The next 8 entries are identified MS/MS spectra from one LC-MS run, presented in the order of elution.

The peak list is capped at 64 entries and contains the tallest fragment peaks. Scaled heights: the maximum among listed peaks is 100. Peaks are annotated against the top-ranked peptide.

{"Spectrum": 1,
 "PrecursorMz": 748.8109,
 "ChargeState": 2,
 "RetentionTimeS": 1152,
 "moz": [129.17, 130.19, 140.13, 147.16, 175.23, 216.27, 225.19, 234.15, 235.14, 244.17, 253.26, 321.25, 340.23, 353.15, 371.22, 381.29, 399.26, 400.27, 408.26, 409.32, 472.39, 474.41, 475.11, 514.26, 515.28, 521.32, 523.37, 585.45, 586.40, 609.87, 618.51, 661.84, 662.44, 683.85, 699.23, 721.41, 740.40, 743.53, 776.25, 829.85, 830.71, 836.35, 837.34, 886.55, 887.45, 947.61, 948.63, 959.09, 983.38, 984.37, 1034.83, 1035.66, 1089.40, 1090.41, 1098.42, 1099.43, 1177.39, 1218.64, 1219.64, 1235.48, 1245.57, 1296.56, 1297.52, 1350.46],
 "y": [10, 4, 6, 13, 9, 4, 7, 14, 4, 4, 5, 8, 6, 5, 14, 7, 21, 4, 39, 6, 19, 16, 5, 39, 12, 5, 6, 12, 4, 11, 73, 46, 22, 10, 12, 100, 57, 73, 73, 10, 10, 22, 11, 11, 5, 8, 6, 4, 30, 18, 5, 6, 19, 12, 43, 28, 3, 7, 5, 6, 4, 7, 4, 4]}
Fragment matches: y1 +K (147.16) | y3 +SS (321.25) | y4 +S (408.26) | y5 +D (523.37) | y7 +PT (721.41) | y8 +D (836.35) | y9 +F (983.38) | y10 +D (1098.42) | y11^2 +H (618.51) | y12^2 +S (661.84) | b2 +SS (175.23) | b4 +SH (399.26) | b5 +D (514.26) | b7 +FD (776.25) | b10 +PTD (1089.40) | b13 +SSS (1350.46) | y1-H2O (129.17) | y2-H2O (216.27) | b3-H2O (244.17) | b4-H2O (381.29) | b12-H2O (1245.57) | a4 (371.22) | y2 or a3 (234.15) | b4 13C (400.27) | y4 13C (409.32) | b5 13C (515.28) | y8 13C (837.34) | y9 13C (984.37) | b10 13C (1090.41) | y10 13C (1099.43)
Sequence: SSSHDFDPTDSSSK 99%
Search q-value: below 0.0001

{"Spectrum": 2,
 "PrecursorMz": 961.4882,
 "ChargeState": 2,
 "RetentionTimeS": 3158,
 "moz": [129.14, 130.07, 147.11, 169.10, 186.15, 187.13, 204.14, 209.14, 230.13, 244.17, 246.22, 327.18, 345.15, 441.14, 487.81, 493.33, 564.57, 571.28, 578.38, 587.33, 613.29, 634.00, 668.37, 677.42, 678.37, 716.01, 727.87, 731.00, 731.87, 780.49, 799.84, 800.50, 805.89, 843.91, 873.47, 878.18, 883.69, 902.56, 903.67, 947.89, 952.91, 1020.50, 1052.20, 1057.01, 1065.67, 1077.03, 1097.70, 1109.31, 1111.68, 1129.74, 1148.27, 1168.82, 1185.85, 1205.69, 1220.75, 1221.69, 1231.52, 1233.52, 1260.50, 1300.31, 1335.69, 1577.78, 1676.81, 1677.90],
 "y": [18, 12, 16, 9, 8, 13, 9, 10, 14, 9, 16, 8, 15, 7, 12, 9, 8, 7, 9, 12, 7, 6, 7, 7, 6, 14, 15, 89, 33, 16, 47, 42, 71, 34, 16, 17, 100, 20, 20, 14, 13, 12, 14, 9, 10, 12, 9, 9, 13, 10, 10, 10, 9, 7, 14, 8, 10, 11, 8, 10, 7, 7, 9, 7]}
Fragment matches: y1 +K (147.11) | y11 (1335.69) | y11^2 (668.37) | b6 (587.33) | b13^2 (716.01) | b15 +FV (1676.81) | y1-H2O (129.14) | y8-H2O^2 (487.81) | b5-NH3 (441.14) | y2 or a3 (246.22) | b4 or y3 (345.15) | y13-H2O^2 or b14-H2O^2 (780.49) | b15 13C (1677.90)
Sequence: TATALEMPDRENTFVVK 90%
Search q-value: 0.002

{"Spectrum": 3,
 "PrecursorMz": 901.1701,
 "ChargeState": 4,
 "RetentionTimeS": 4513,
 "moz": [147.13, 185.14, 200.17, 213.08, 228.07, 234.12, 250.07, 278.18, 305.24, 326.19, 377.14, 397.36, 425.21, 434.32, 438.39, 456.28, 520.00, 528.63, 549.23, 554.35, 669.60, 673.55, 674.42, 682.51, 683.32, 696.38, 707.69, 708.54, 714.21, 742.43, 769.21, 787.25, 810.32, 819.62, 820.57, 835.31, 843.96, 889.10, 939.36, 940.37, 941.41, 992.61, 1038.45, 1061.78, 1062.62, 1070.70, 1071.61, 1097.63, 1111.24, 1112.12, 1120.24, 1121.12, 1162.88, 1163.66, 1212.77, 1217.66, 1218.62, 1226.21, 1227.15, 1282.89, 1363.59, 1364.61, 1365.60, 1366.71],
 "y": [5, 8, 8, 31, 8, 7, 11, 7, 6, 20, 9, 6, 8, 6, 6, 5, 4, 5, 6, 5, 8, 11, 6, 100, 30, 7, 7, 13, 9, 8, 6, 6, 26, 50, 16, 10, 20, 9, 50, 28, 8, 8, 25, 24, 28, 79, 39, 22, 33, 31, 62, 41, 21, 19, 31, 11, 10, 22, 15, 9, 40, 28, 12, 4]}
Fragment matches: y1 +K (147.13) | y2 +S (234.12) | y3 +A (305.24) | y4 +E (434.32) | y5 +D (549.23) | y6 +F (696.38) | y7 +N (810.32) | y8 +E (939.36) | y9 +V (1038.45) | y9^2 (520.00) | y12 +PDL (1363.59) | y12^2 (682.51) | b2 +QV (228.07) | b4 +LD (456.28) | b7 +SKA (742.43) | b14^2 (769.21) | b19^2 (1070.70) | b19^3 (714.21) | b20^2 +V (1120.24) | b22^2 +PD (1226.21) | b23^2 +L (1282.89) | b16-H2O^2 (889.10) | b20-H2O^2 (1111.24) | a2 (200.17) | y8 13C (940.37) | y12 13C (1364.61)
Sequence: QVLDSKAPKPEDIDEEDDDVPDLVENFDEASK 98%
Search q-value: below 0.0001

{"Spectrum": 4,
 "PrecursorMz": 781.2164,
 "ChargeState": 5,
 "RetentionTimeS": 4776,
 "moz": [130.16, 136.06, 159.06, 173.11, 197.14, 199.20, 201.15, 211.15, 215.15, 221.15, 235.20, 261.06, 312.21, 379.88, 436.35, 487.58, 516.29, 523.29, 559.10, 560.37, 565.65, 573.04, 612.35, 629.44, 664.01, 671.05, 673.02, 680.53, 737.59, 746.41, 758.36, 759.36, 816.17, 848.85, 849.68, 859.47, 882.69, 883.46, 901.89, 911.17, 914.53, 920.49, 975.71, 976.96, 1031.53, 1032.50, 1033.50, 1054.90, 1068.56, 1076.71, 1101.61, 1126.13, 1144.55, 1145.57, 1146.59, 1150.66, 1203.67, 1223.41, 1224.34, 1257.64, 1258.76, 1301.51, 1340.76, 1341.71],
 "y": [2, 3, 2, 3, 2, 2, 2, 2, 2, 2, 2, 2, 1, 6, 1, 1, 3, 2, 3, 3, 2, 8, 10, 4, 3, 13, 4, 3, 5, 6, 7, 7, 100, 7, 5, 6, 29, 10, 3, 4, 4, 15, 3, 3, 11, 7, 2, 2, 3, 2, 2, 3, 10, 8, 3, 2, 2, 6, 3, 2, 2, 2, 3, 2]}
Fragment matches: y5 (560.37) | y8 +LAD (859.47) | y10 +EI (1101.61) | y23^2 (1223.41) | y23^3 (816.17) | y25^3 +TV (882.69) | y26^3 +L (920.49) | b9 (1031.53) | b9^2 (516.29) | b10 +L (1144.55) | b10^2 (573.04) | b11 +L (1257.64) | b11^2 (629.44) | b12-H2O (1340.76) | b20-H2O^2 (1126.13) | a2 (235.20) | b18^3 or b12-H2O^2 (671.05) | immonium Y (136.06) | b9 13C (1032.50) | b10 13C (1145.57) | b11 13C (1258.76) | b12-H2O 13C (1341.71)
Sequence: VYTRPEDLGLLTVPATQREESGSSLTEILADGRLSK 90%
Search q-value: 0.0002

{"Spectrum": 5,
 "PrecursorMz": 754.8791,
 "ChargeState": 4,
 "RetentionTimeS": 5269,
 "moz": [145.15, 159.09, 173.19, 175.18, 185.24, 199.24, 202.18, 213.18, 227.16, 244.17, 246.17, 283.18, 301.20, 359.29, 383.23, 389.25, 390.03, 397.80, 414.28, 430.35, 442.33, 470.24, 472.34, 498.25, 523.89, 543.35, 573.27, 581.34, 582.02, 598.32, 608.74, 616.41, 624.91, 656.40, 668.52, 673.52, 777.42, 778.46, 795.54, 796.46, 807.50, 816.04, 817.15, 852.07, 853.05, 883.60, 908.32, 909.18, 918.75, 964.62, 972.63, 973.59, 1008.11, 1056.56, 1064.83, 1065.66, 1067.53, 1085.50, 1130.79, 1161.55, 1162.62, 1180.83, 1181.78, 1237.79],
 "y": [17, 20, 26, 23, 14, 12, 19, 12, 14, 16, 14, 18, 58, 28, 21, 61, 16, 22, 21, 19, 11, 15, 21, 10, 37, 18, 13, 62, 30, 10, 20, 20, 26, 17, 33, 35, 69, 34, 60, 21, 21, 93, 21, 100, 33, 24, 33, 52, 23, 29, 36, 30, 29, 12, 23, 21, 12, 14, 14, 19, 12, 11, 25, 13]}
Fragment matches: y1 +R (175.18) | y6 (777.42) | y6^2 (389.25) | y9^2 +GPD (523.89) | y12^2 +EGL (673.52) | y14^2 +ED (795.54) | y15^2 +L (852.07) | y16^2 +L (908.32) | y17^2 +Q (972.63) | y18^2 +A (1008.11) | y20^2 +MN (1130.79) | y22^2 +LT (1237.79) | b2 +TA (173.19) | b3 +A (244.17) | b4 +W (430.35) | b5 +L (543.35) | b6 +L (656.40) | a2 (145.15) | immonium W (159.09) | y6 13C (778.46)
Sequence: TAAWLLTMNAQLLEDEGLGPDPPHRDR 99%
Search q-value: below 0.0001

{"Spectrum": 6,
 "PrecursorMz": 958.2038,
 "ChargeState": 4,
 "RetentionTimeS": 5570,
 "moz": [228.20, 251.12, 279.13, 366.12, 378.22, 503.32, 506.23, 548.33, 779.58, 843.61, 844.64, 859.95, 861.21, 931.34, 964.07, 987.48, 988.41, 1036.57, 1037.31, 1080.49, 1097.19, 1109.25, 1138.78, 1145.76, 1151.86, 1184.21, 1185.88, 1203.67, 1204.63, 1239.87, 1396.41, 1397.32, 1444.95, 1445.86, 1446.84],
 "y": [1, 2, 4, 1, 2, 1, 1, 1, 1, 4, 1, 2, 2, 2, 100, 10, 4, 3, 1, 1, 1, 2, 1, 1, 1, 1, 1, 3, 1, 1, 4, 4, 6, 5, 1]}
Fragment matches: y10 (1203.67) | y24^2 (1396.41) | y24^3 (931.34) | y25^2 +P (1444.95) | y26^3 +A (987.48) | y27^3 +F (1036.57) | b2 +FM (279.13) | a2 (251.12) | y10 13C (1204.63)
Sequence: FMVQSMFAPPDTSDMEAVWKEAKPEDLMDSKLR 90%
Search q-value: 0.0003

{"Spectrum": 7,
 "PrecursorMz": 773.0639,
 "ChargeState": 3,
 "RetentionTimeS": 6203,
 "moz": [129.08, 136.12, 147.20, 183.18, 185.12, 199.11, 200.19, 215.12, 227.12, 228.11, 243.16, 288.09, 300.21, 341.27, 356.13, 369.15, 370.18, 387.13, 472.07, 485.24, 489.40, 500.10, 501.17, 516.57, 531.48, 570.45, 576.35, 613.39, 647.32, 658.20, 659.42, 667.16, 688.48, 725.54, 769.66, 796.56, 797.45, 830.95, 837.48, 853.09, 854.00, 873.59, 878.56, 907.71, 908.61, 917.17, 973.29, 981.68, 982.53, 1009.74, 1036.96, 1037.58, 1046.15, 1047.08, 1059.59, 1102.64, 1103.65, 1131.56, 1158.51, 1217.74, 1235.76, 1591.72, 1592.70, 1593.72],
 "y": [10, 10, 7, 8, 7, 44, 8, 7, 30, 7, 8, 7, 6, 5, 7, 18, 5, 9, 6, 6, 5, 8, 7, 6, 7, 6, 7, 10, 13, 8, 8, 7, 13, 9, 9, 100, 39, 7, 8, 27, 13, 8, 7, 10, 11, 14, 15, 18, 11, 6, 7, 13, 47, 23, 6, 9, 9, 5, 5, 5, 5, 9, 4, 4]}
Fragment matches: y1 +K (147.20) | y4 +ARD (489.40) | y5 +S (576.35) | y6 +A (647.32) | y8 +LL (873.59) | y14 (1591.72) | y14^2 (796.56) | y14^3 (531.48) | y15^2 +L (853.09) | y16^2 +Q (917.17) | y17^2 +E (981.68) | y18^2 +E (1046.15) | y19^2 +L (1102.64) | b2 +LL (227.12) | b3 +E (356.13) | b4 +E (485.24) | b4^2 (243.16) | b5 +Q (613.39) | b11^2 (658.20) | y1-H2O (129.08) | y18-H2O^2 (1036.96) | a2 (199.11) | y14 13C (1592.70)
Sequence: LLEEQLPEMMTELLASARDK 99%
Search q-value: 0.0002

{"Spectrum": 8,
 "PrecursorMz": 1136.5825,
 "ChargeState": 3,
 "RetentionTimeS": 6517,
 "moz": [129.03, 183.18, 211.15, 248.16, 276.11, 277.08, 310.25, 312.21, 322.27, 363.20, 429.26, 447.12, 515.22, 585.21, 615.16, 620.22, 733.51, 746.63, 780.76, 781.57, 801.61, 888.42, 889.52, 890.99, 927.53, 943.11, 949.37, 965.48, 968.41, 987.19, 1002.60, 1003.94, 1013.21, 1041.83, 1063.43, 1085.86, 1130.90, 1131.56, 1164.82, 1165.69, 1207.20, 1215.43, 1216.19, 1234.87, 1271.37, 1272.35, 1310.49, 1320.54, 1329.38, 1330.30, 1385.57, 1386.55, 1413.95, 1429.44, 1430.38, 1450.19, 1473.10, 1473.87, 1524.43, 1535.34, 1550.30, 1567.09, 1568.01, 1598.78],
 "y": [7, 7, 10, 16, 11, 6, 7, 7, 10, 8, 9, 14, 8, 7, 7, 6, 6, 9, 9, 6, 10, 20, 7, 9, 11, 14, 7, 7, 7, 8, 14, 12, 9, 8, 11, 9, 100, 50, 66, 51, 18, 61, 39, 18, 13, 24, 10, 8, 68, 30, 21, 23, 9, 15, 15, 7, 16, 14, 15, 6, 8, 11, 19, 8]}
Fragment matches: y2 +FR (322.27) | y15^2 (888.42) | y20^2 (1164.82) | y21^2 +T (1215.43) | y23^2 +DL (1329.38) | y25^2 +SI (1429.44) | y26^2 +S (1473.10) | y28^2 +ST (1567.09) | b2 +QF (276.11) | b3 +S (363.20) | b25^2 (1386.55) | b4-NH3 (447.12) | b7-H2O (733.51) | b10-NH3 (1063.43) | a2 (248.16) | p-H2O^3 (1130.90)
Sequence: QFSTSSIDLTPLDIDTLPTRQALEQISDFR 90%
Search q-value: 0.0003

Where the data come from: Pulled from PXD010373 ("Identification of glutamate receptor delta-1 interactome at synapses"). Species: Mus musculus. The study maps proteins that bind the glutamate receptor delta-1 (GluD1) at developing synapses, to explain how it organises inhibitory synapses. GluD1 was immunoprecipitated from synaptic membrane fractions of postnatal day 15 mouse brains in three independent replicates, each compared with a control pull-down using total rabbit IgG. Recorded for this sample: strain: Swiss; material: brain synaptic membrane fraction; time: postnatal day 15; extract: immunoprecipitation, on-bead tryptic digest. Enzyme used for proteolysis: trypsin. These are HCD spectra acquired on Orbitrap Fusion Lumos. Fragments were measured at unit resolution, so match them within 0.5 m/z.